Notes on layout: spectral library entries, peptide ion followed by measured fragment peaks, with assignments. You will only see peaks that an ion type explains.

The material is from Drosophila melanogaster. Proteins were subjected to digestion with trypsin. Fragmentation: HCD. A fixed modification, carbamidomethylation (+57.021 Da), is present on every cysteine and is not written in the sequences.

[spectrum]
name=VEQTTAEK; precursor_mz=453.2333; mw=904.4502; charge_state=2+
102.0557	24 <imm E>
129.1028	81 <y_1-H2O+>
147.1132	22 <y_1+>
201.1241	100 <a_2+>
229.1186	48 <b_2+>
347.1924	17 <y_3+>
549.2897	36 <y_5+>
659.3406	14 <y_6-H2O+>
660.3235	40 <y_6-NH3+>
677.3500	45 <y_6+>
806.3882	19 <y_7+>
Posterior probability: 0.99